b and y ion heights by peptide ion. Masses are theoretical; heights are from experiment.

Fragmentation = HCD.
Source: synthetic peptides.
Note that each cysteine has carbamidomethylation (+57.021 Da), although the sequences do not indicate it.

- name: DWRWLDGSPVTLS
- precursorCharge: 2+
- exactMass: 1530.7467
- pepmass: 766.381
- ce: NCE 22
mz  intensity  Ion
1313.627  350  b11
1230.648  38  y11
1212.580  625  b10
1074.547  38  y10
1016.458  750  b8
929.426  75  b7
872.405  150  b6
775.383  50  y8
757.378  562  b5
713.859  525  b12++
660.356  50  y7
657.317  1000  b11++
644.294  38  b4
606.793  275  b10++
603.335  38  y6
557.259  150  b9++
516.303  488  y5
508.733  25  b8++
458.215  88  b3
320.182  312  y3
302.114  38  b2
219.134  325  y2
$$$$

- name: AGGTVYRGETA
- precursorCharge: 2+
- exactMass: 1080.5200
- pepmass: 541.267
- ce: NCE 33
mz  intensity  Ion
1010.490  230  y10
992.480  80  b10
953.469  240  y9
896.447  100  y8
891.432  290  b9
795.400  600  y7
705.368  60  b7
696.331  1000  y6
533.268  160  y5
496.743  70  b10++
386.203  60  b5
287.135  140  b4
191.103  310  y2
186.087  130  b3
129.066  200  b2
$$$$

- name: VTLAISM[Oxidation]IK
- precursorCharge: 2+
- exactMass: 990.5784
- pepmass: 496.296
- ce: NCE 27
mz  intensity  Ion
892.517  230  y8
791.470  940  y7
678.385  1000  y6
607.348  730  y5
498.329  30  b5
494.264  470  y4
446.762  90  y8++
407.232  70  y3
396.238  280  y7++
385.245  210  b4
314.207  100  b3
304.178  30  y5++
260.197  30  y2
201.123  810  b2
147.113  40  y1
$$$$

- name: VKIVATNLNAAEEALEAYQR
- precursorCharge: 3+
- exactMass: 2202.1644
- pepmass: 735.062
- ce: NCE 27
mz  intensity  Ion
1424.774  60  b14
1364.644  30  y12
1353.737  40  b13
1250.601  40  y11
1224.695  90  b12
1179.564  110  y10
1108.527  270  y9
1095.652  130  b11
1024.615  90  b10
979.484  330  y8
953.578  70  b9
869.473  20  b17++
850.442  440  y7
839.535  60  b8
833.954  60  b16++
779.405  690  y6
769.433  50  b15++
726.451  40  b7
712.891  180  b14++
677.372  220  b13++
666.321  1000  y5
612.851  100  b12++
612.408  40  b6
548.330  30  b11++
537.278  610  y4
512.811  130  b10++
511.360  70  b5
477.293  50  b9++
466.241  370  y3
440.323  80  b4
425.725  10  y7++
420.271  10  b8++
390.206  60  y6++
341.255  70  b3
303.178  120  y2
228.171  80  b2
175.119  120  y1
$$$$

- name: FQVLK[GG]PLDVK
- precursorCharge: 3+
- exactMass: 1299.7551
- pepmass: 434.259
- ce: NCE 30
mz  intensity  Ion
926.567  20  y7
813.483  60  y6
730.425  10  b5
571.345  1000  y5
513.321  20  y8++
488.287  130  b4
474.292  100  y4
463.787  40  y7++
407.245  50  y6++
375.203  400  b3
365.716  10  b5++
361.208  160  y3
286.176  110  y5++
276.134  650  b2
246.181  430  y2
147.113  150  y1
$$$$

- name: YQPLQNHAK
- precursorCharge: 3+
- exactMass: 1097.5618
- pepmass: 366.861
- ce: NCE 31
mz  intensity  Ion
710.394  1000  y6
597.310  700  y5
469.252  450  y4
404.227  520  y7++
355.701  140  y6++
355.209  490  y3
299.159  20  y5++
292.129  480  b2
218.150  410  y2
178.108  30  y3++
147.113  380  y1
$$$$

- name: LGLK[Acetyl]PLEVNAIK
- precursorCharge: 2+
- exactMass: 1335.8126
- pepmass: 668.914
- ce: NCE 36
mz  intensity  Ion
1053.630  70  y9
892.550  10  b8
883.525  1000  y8
793.482  10  b7
786.472  80  y7
673.388  110  y6
544.345  140  y5
527.319  120  y9++
454.302  90  b4
445.277  170  y4
442.266  60  y8++
331.234  40  y3
284.197  210  b3
260.197  50  y2
171.113  110  b2
147.113  70  y1
$$$$

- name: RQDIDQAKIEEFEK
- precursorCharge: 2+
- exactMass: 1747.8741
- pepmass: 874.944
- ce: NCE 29
mz  intensity  Ion
1326.665  320  b11
1197.622  250  b10
1121.584  170  y9
1068.580  250  b9
955.496  610  b8
827.401  800  b7
801.892  320  b13++
794.393  370  y6
756.363  430  b6
737.370  180  b12++
681.309  440  y5
663.836  210  b11++
628.305  1000  b5
599.315  230  b10++
552.266  390  y4
534.793  180  b9++
513.278  180  b4
423.224  560  y3
400.194  520  b3
285.167  60  b2
276.155  260  y2
147.113  340  y1
$$$$

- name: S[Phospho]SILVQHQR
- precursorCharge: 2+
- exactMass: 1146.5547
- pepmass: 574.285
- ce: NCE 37
mz  intensity  Ion
980.564  30  y8
893.532  70  y7
780.448  1000  y6
667.363  820  y5
568.295  620  y4
490.785  10  y8++
447.269  30  y7++
440.236  310  y3
390.727  120  y6++
368.122  220  b3
334.185  70  y5++
303.178  160  y2
284.651  10  y4++
255.038  30  b2
175.119  150  y1
$$$$

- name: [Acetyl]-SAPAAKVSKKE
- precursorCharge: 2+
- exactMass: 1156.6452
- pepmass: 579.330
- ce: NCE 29
mz  intensity  Ion
957.573  160  y9
882.504  130  b9
860.520  60  y8
789.483  60  y7
754.409  20  b8
718.446  60  y6
667.377  90  b7
590.351  70  y5
514.809  270  y10++
505.803  470  b10++
491.282  70  y4
479.290  1000  y9++
440.214  40  b5
404.250  30  y3
395.245  20  y7++
369.177  80  b4
298.140  70  b3
276.155  210  y2
201.087  30  b2
148.060  30  y1
$$$$

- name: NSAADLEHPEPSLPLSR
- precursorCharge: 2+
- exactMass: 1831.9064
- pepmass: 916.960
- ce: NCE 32
mz  intensity  Ion
1560.802  20  y14
1489.765  30  y13
1374.738  30  y12
1361.633  30  b13
1261.654  140  y11
1132.611  220  y10
1064.464  70  b10
995.552  1000  y9
898.499  60  y8
859.939  10  y16++
838.369  200  b8
816.423  50  y15++
780.904  30  y14++
769.457  360  y7
745.386  20  y13++
701.310  70  b7
687.872  50  y12++
585.372  30  y5
572.267  50  b6
566.809  100  y10++
472.288  170  y4
459.183  110  b5
344.156  40  b4
273.119  100  b3
262.151  20  y2
202.082  90  b2
175.119  70  y1
$$$$

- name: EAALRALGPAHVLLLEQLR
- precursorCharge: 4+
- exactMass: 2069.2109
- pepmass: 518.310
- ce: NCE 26
mz  intensity  Ion
983.625  85  y8
884.556  268  y7
771.472  195  y6
765.462  73  y14++
729.943  110  y13++
706.922  49  b14++
673.401  1000  y12++
658.388  390  y5
650.380  37  b13++
647.730  98  y18+++
644.890  256  y11++
624.051  415  y17+++
600.372  171  y16+++
593.838  24  b12++
562.677  219  y15+++
560.846  110  y9++
545.304  866  y4
544.304  37  b11++
430.263  24  y11+++
416.262  537  y3
329.698  98  y5++
288.203  171  y2
273.156  24  y4++
208.634  24  y3++
201.087  24  b2
175.119  134  y1
$$$$